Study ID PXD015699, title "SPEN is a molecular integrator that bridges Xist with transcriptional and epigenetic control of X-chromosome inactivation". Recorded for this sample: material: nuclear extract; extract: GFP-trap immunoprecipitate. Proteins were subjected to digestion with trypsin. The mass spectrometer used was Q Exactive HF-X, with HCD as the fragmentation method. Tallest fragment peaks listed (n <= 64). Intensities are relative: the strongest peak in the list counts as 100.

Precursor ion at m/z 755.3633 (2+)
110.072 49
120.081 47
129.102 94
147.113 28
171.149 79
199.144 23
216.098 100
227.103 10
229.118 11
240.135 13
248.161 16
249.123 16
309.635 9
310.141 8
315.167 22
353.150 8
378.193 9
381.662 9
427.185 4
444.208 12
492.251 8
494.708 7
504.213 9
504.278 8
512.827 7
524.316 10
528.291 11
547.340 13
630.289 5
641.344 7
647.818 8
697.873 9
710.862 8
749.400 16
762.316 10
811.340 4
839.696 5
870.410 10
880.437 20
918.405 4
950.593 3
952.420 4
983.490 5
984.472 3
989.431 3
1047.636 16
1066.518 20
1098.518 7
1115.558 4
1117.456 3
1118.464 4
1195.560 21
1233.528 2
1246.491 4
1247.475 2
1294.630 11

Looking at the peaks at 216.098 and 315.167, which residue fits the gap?
Peak-to-peak difference 99.069; matches valine (V), residue mass 99.068.

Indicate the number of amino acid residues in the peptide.
12 residues.

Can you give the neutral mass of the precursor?
By the relation M = (m/z − 1.00728) × 2, M is 1508.712 Da.

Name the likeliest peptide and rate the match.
{"SQVEWMSDKLMR": "almost certain"}

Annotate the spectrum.
216.098 b2, 315.167 b3, 1195.560 y9, 1066.518 y8, 880.437 y7, 749.400 y6, 547.340 y4, 444.208 b4, 1294.630 y10, 647.818 y10++, 630.289 b5, 427.185 b4-NH3

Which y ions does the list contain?
y4, y6, y7, y8, y9 and y10.

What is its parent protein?
Cleavage and polyadenylation specificity factor subunit 2 (Cpsf2, O35218), residues 282 to 293.

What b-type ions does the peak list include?
b2, b3, b4 and b5.